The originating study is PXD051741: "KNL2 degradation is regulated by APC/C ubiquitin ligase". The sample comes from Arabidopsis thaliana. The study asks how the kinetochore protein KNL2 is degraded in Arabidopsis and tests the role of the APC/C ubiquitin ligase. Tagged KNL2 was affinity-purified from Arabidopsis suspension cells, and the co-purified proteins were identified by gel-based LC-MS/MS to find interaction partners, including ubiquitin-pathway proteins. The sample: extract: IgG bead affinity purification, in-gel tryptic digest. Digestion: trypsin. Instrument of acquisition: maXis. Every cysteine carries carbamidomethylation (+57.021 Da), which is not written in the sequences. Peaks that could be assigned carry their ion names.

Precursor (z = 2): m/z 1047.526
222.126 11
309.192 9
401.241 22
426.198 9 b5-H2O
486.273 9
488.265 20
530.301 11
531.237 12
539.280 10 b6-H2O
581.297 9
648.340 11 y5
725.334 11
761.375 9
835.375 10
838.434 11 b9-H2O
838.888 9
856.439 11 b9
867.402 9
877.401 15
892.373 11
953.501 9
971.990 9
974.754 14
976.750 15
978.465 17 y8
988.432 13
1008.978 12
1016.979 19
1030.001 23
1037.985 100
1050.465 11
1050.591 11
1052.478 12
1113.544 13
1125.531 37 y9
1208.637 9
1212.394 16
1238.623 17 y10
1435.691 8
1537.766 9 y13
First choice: EGVGTLGELIFTDNSSWIR
ID confidence: highly likely, 90%
Close rivals: none close
Mods: none
Elemental formula: C93H144N24O31
Theoretical neutral mass: 2093.0429 Da
Explained intensity: 22%
Bond coverage: 5 of 18
Precursor neutral mass: 2093.037 Da
Order not fixed by the main ion series: E1-L6, G7-L9, T12-N14, S15-R19